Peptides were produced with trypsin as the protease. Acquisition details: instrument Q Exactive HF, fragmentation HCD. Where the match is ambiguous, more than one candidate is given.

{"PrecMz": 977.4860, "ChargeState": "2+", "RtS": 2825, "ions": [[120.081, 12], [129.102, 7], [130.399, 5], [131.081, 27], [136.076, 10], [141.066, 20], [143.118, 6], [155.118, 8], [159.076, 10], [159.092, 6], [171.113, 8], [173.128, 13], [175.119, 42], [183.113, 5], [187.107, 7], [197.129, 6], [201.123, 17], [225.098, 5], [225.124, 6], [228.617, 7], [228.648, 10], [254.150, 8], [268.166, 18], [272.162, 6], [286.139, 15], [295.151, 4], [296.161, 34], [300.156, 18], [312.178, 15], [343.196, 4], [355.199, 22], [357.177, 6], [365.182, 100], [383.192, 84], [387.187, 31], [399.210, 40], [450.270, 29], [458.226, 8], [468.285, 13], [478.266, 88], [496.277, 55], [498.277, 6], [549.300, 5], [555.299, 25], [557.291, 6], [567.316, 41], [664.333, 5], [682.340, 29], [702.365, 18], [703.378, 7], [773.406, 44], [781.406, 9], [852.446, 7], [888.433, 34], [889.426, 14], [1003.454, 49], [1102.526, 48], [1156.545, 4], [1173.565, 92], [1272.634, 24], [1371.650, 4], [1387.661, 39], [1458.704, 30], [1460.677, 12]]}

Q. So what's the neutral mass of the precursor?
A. The value is 1952.957 Da, the product of (m/z − 1.00728) and 2.

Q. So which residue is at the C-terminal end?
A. Arginine [R].

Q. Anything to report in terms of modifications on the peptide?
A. Yes. What should be reported: cyclisation to pyroglutamate on the N-terminus.

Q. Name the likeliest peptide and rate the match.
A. [Gln->pyro-Glu]-QLASLADVAVDDAFGVSHR
Est. probability: 99%

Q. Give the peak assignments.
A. 365.182 -> b4-H2O, 1173.565 -> y11, 478.266 -> b5-H2O, 383.192 -> b4, 496.277 -> b5, 1003.454 -> y9, 1102.526 -> y10, 773.406 -> y7, 175.119 -> y1, 567.316 -> b6, 399.210 -> y3, 1387.661 -> y13, 296.161 -> b3, 888.433 -> y8, 387.187 -> SLAD internal, 1458.704 -> y14, 682.340 -> b7, 131.081 -> AS-CO internal, 555.299 -> y5, 1272.634 -> y12, 355.199 -> a4, 141.066 -> AS-H2O internal, 702.365 -> y6, 300.156 -> LAD internal, 268.166 -> a3, 201.123 -> SL internal, 286.139 -> ADV internal, 312.178 -> y2, 468.285 -> a5, 173.128 -> SL-CO internal, 120.081 -> F immonium, 159.076 -> AS internal, 781.406 -> b8, 171.113 -> VA internal, 254.150 -> LAS-H2O internal, 852.446 -> b9, 187.107 -> VS internal, 357.177 -> ADVA internal, 272.162 -> LAS internal, 197.129 -> a2, 143.118 -> VA-CO internal, 498.277 -> y4, 225.124 -> b2, 183.113 -> SL-H2O internal, 664.333 -> b7-H2O, 549.300 -> b6-H2O, 225.098 -> SH internal, 343.196 -> ASLA internal, 295.151 -> y2-NH3, 1156.545 -> y11-NH3

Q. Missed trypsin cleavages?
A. Count: 0.

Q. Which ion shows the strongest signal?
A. The peak at m/z 365.182 is assigned to b4-H2O, which represents the first 4 residues (QLAS), charge 1+ after loss of water.